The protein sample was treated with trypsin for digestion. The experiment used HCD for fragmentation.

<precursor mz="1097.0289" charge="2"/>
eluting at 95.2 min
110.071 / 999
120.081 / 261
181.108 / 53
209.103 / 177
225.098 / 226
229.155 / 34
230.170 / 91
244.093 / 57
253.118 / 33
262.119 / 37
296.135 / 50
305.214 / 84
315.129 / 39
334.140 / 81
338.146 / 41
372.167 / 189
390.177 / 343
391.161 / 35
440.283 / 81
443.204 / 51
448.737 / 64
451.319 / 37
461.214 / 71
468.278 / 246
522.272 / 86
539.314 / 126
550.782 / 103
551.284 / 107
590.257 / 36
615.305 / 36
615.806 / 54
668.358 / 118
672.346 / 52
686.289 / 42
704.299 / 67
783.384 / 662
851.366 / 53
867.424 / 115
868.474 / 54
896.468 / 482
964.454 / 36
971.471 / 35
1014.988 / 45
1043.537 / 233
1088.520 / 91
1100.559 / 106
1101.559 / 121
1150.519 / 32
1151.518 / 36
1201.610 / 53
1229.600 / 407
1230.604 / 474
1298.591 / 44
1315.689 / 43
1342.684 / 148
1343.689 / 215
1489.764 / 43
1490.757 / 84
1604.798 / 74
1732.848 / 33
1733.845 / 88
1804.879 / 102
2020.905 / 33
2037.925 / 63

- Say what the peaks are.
  253.118 y2, 390.177 y3, 461.214 y4, 590.257 y5, 704.299 y6, 851.366 y7, 964.454 y8, 1150.519 y10, 468.278 b1, 539.314 b2, 668.358 b3, 783.384 b4, 896.468 b5, 1043.537 b6, 1100.559 b7, 1229.600 b8, 1342.684 b9, 1489.764 b10, 1732.848 b12, 372.167 y3-H2O, 443.204 y4-H2O, 686.289 y6-H2O, 440.283 a1, 868.474 a5, 1201.610 a8, 1088.520 precursor-NH3(2+), 181.108 AH-CO internal, 209.103 AH internal, 225.098 HS internal, 244.093 NE internal, 262.119 FN internal, 296.135 AHS internal, 315.129 NEA internal, 334.140 FGE internal, 338.146 EAH internal, 391.161 FNE internal, 110.071 Imm-H, 120.081 Imm-F, 305.214 tag ion, 1101.559 b7+i, 1151.518 y10+i, 1230.604 b8+i, 1343.689 b9+i

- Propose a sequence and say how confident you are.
  1. (tmtpro)-YAEDIFGELFNEAHSF (0.99)

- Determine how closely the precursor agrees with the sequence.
  Using the theoretical m/z of 1097.0266, one obtains an error of +2.1 ppm.

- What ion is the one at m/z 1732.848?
  The signal at m/z 1732.848 is annotated b12: the first 12 residues (YAEDIFGELFNE), charge 1+.